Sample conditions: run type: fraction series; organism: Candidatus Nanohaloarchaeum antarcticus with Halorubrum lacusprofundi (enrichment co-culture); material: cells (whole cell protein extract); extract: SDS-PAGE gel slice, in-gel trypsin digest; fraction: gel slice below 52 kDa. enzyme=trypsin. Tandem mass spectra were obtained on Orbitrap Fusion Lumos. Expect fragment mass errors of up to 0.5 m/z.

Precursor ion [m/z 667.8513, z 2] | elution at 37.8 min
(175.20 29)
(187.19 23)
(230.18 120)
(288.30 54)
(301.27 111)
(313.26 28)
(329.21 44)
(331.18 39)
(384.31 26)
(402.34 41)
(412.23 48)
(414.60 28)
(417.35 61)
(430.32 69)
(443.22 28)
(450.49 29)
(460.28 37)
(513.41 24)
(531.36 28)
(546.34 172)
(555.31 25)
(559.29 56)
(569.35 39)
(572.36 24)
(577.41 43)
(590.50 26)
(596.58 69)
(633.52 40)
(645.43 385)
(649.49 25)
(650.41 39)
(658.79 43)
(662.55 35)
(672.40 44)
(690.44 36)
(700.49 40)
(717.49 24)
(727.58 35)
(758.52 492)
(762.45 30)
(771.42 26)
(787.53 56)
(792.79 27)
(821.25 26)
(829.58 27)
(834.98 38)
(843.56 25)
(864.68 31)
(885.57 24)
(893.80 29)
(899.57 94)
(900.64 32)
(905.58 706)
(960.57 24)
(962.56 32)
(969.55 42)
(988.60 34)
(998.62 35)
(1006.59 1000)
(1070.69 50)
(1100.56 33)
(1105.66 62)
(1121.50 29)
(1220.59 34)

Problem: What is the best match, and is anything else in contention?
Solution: GGDVTFLVEELR, secure, 99%

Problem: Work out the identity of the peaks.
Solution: 175.20 y1 +R; 288.30 y2 +L; 417.35 y3 +E; 546.34 y4 +E; 645.43 y5 +V; 758.52 y6 +L; 905.58 y7 +F; 1006.59 y8 +T; 1105.66 y9 +V; 230.18 b3 +GGD; 329.21 b4 +V; 430.32 b5 +T; 577.41 b6 +F; 690.44 b7 +L; 988.60 y8-H2O; 412.23 b5-H2O; 559.29 b6-H2O; 672.40 b7-H2O; 771.42 b8-H2O; 301.27 a4; 402.34 a5

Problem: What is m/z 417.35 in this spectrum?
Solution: m/z 417.35 corresponds to y3, i.e. the last 3 residues (ELR), charge 1+.